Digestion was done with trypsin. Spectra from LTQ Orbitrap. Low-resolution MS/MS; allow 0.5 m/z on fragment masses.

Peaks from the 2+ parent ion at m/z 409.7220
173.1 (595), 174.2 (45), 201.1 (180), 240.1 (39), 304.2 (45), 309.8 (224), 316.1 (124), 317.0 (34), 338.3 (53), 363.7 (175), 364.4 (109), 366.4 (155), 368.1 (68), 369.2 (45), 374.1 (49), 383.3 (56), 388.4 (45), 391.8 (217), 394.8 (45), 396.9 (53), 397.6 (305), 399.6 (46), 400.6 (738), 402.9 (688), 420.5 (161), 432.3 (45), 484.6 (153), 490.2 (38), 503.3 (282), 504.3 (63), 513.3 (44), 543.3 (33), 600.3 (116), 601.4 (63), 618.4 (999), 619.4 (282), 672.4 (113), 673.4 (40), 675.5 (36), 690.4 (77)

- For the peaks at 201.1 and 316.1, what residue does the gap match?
  Observed 115.0, residue mass 115.0, matched to aspartate (D).

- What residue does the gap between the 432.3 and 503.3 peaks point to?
  The difference is 71.0, which corresponds to alanine (A), residue mass 71.0.

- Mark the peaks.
  y3 +REK at 432.3; y4 +A at 503.3; y5 +D at 618.4; y5^2+ at 309.8; y6^2+ +L at 366.4; b2 +SL at 201.1; b3 +D at 316.1; b5 +AR at 543.3; b6 +E at 672.4; y5-18 at 600.3; a2 at 173.1; precursor-18^2+ at 400.6; y4 M+1 at 504.3; y5 M+1 at 619.4; b6 M+1 at 673.4

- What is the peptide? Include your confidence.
  SLDAREK
How sure: 0.99